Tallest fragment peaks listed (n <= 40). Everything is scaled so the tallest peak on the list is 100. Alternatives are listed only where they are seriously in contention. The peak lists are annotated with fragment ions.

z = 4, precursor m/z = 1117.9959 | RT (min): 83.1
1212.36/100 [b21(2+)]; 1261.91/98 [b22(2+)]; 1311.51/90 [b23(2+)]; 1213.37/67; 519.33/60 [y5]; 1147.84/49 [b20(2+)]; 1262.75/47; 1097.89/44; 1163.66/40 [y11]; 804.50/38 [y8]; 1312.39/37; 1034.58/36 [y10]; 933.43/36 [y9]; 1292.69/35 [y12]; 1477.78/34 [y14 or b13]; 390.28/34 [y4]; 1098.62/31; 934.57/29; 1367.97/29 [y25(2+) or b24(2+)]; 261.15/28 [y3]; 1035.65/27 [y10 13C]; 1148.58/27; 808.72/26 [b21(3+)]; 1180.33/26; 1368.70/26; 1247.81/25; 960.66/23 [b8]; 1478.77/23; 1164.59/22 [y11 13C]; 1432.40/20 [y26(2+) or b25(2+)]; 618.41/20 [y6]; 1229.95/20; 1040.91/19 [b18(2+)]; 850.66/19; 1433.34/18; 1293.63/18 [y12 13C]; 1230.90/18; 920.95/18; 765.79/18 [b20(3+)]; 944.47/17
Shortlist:
1. REAPM(+15.99)VM(+15.99)IEDSADEEDKTDVEVVIEEGQEETEDAVEEGGK, strong
Mods: oxidation on M5 and oxidation on M7
Chemical formula: C181H290N46O81S2
Theoretical neutral mass: 4467.9429 Da
Mass error: +2.6 ppm
Explained intensity: 65%
Backbone bonds with an ion: 15 of 39
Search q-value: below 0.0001
Protein: Uncharacterized protein (TGME49_225690, S8G5U5)
Protein positions: 1418-1457
Taxon: Toxoplasma gondii
Neutral mass: 4467.954 Da
Order not shown by the fragments: R1-I8, E9-T18, D19-V20, I24-Q28, D33-A34, G38-K40

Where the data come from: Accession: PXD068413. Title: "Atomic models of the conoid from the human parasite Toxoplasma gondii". Sample from Toxoplasma gondii. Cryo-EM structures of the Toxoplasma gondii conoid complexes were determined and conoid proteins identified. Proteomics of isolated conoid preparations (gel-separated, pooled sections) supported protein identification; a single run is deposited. Proteolysis: trypsin. Instrument for these spectra: Orbitrap Eclipse. Fragment tolerance: 0.5 m/z.